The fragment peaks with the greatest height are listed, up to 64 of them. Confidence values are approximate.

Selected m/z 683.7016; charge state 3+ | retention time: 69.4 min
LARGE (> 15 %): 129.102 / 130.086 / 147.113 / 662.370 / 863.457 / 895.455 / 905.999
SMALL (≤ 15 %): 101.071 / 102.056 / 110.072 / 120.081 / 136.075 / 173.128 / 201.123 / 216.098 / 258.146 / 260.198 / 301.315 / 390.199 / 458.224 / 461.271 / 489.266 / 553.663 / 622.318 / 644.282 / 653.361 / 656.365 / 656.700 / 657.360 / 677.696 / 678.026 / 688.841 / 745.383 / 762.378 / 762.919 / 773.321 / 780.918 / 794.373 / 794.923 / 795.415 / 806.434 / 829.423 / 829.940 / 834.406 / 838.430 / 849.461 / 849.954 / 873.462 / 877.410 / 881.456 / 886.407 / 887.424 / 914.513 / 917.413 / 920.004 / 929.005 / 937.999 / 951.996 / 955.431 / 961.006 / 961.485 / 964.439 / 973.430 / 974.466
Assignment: GMADRIISM(+15.99)RTQLVSNLK
Confidence: 50%
Alternative assignments: GM(+15.99)ADRIISMRTQLVSNLK (40%)
Localization is not certain.
Protein match: Aspartate aminotransferase, mitochondrial (Got2, P05202) | Residues: 346-363 | Species: Mus musculus | Precursor neutral mass: 2048.083 Da
Peak identities for the leading candidate:
mz,ion
662.37,precursor-CH4SO 3+
147.11,y1
895.46,b16 2+
129.10,y1-H2O
130.09,y1-NH3
952.00,b17 2+
838.43,b15 2+
678.03,precursor-NH3 3+
745.38,b13 2+
260.20,y2
794.92,b14 2+
829.42,b15-H2O 2+
677.70,precursor-H2O 3+
688.84,b12 2+
461.27,y4
101.07,imm. Q

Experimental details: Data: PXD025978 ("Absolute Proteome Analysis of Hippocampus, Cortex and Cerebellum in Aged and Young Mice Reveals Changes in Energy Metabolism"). Sample: Mus musculus. Digestion enzyme: trypsin. The spectra come from Q Exactive HF, and fragmentation was by HCD.